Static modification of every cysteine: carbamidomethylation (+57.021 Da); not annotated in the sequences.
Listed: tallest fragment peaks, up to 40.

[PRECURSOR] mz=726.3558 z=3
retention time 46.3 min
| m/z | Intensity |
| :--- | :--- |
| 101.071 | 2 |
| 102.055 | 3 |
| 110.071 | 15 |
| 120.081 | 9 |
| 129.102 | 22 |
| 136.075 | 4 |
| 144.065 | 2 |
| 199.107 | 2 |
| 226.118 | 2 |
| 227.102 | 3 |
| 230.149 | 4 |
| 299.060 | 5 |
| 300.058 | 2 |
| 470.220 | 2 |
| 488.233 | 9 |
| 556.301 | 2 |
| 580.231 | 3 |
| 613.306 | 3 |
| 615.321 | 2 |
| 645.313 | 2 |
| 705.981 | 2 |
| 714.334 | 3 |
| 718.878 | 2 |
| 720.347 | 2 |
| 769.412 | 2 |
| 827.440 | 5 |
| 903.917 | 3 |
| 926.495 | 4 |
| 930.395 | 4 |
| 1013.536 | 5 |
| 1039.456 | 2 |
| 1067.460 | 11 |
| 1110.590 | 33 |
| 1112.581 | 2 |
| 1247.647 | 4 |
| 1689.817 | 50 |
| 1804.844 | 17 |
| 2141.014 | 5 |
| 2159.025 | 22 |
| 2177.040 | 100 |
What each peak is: 101.071 [imm Q], 102.055 [imm E], 110.071 [imm H], 120.081 [imm F], 136.075 [imm Y], 144.065 [b1], 227.102 [b2-H2O], 230.149 [int TK], 470.220 [b4-H2O], 488.233 [b4], 580.231 [int PESEH], 613.306 [y4], 615.321 [y10-H2O++], 714.334 [b6], 720.347 [prec-H2O+++], 827.440 [y6], 930.395 [b8], 1013.536 [y8], 1067.460 [b9], 1110.590 [y9], 1247.647 [y10], 1689.817 [y14], 1804.844 [y15], 2177.040 [prec]
Likeliest peptide: (+42.01)-TTKDPESEHPSVTLFRQY (confidence 0.99)
Modified residues: acetylation on the N-terminus | Theoretical neutral mass: 2176.0437 Da | Share of listed intensity explained: 79% | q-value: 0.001 | Taxon: Mus musculus | Precursor neutral mass: 2176.046 Da

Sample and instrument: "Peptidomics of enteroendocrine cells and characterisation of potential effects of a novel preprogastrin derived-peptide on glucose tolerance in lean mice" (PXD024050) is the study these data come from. The sample material stems from Mus musculus. Undigested sample; no protease applied. The measurements were made on Q Exactive.